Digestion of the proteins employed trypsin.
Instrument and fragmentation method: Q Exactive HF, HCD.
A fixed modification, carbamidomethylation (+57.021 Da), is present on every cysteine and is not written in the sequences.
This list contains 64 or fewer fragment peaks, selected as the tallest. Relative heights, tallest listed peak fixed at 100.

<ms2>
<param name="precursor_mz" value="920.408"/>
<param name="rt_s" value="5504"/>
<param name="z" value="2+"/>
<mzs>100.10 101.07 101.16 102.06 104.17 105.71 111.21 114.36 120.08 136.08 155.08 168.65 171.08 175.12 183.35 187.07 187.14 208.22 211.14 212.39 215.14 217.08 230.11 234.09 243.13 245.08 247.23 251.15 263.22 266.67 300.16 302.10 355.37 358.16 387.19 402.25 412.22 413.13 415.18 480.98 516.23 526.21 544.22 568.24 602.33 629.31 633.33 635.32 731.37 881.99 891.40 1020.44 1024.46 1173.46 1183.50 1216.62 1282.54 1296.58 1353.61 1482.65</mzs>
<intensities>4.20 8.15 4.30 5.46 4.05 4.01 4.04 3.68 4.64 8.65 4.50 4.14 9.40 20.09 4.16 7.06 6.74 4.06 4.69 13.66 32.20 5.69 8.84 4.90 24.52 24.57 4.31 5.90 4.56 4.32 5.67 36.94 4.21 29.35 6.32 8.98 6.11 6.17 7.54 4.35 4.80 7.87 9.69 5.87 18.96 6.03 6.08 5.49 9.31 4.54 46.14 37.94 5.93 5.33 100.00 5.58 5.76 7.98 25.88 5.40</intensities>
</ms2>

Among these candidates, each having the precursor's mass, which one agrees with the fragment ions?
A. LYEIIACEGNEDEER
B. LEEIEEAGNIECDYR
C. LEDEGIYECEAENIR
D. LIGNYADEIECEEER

C = LEDEGIYECEAENIR.

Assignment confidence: almost certain
Matched peaks: 175.12 y1; 402.25 y3; 602.33 y5; 731.37 y6; 891.40 y7; 1020.44 y8; 1183.50 y9; 1296.58 y10; 1353.61 y11; 1482.65 y12; 243.13 b2; 358.16 b3; 544.22 b5; 526.21 b5-H2O; 215.14 a2; 516.23 a5; 187.07 EG internal; 217.08 ED-CO internal; 245.08 ED internal; 300.16 EGI internal; 302.10 DEG internal; 415.18 DEGI internal; 102.06 imm E; 136.08 imm Y